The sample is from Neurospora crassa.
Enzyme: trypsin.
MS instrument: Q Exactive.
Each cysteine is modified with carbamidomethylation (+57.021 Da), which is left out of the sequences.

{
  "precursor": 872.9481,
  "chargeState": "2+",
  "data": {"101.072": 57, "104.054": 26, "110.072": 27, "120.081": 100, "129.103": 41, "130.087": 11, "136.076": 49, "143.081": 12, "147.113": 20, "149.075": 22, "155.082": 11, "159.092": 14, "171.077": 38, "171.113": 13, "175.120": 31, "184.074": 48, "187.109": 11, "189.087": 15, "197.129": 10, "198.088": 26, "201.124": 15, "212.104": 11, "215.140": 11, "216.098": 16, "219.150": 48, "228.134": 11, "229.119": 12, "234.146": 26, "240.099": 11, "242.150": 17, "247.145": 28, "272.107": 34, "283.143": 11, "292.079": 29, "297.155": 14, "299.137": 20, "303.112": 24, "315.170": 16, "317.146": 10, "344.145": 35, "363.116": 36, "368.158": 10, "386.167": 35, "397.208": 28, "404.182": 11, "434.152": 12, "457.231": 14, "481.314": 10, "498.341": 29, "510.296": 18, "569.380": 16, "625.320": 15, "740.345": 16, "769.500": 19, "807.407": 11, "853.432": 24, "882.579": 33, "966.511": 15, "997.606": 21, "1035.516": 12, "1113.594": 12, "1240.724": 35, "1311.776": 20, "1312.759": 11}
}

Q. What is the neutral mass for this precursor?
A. M = (m/z − 1.00728) × 2 = 1743.882 Da.

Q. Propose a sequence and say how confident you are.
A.
* MCAAAGSVDLSLAPLLR	90%

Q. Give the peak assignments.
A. 363.12 b3, 1240.72 y12, 882.58 y8, 175.12 y1, 292.08 b2, 498.34 y4, 104.05 Imm-M, 198.09 AGS-H2O internal, 303.11 CAA internal, 997.61 y9, 1311.78 y13, 769.50 y7, 569.38 y5, 216.10 AGS internal, 434.15 b4, 481.31 y4-NH3
Further peaks fit a co-eluting peptide: STQSVQFILDDLYSK, 2+, precursor 872.44. Ions: 147.11 y1, 189.09 b2, 234.15 y2, 317.15 b3, 397.21 y3, 510.30 y4, 625.32 y5, 740.35 y6, 853.43 y7, 966.51 y8